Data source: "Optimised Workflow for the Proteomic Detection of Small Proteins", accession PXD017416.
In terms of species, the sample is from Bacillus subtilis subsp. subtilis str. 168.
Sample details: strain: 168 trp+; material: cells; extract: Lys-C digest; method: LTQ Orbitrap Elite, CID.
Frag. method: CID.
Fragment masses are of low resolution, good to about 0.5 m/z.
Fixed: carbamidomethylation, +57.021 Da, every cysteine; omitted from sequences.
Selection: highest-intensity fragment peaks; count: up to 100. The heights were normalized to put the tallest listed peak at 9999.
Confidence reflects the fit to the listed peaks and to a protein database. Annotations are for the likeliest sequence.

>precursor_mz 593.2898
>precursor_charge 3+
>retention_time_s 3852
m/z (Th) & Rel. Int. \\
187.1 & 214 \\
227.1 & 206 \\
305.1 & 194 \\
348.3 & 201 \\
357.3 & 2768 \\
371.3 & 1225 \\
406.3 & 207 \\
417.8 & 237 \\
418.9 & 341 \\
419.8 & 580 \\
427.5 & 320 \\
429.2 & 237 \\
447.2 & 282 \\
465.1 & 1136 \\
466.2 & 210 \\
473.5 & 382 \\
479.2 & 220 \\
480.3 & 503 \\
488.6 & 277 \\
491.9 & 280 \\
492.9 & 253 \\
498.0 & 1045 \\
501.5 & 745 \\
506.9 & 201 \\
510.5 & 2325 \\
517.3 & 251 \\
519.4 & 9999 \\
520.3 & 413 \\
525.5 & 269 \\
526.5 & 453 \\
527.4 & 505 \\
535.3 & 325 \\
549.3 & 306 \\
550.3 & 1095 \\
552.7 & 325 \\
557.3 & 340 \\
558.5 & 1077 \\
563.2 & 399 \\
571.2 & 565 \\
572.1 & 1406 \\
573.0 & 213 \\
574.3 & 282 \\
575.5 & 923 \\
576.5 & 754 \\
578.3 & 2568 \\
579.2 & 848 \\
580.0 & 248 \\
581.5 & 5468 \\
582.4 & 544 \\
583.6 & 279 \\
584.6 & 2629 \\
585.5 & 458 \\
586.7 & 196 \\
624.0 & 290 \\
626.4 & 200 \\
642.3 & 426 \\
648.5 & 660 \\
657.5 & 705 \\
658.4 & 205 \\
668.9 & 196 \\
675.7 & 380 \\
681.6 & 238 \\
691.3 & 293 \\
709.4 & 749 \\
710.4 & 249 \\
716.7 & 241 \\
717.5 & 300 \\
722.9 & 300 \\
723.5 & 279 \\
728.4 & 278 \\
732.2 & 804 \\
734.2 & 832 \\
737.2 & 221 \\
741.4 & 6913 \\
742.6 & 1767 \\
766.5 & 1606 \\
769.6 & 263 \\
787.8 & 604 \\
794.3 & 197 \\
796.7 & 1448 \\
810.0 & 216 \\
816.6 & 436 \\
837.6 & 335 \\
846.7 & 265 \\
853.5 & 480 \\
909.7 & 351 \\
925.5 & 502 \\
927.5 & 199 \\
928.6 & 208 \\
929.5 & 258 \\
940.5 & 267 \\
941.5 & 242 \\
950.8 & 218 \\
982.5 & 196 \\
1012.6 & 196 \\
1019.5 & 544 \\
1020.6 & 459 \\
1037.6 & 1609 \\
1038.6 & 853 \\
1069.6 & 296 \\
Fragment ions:
b2 187.1
b7++ 371.3
b4 429.2
y4-H2O 447.2
y4 465.1
y4 isotope 466.2
b10-H2O++ 498.0
y10-H2O++ 510.5
y10++ 519.4
b11++ 535.3
y5 578.3
y5 isotope 579.2
b6 642.3
y6 709.4
y6 isotope 710.4
y14++ 732.2
b7 741.4
b7 isotope 742.6
y7 766.5
y15++ 796.7
b9 925.5
y9 940.5
b10 1012.6
y10 1037.6
y10 isotope 1038.6
b11 1069.6
Shortlist:
#1 DAELRGVPSSGMICSAK	99%
Modifications: only the fixed ones; Molecular formula: C72H124N22O26S2; Theoretical neutral mass: 1776.8499 Da; Precursor error: -1.3 ppm; Explained intensity: 50%; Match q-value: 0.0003; Taxon: Bacillus subtilis; Neutral mass: 1776.848 Da; Residues whose order the peaks leave open: D1-A2, R5-G6, C14-K17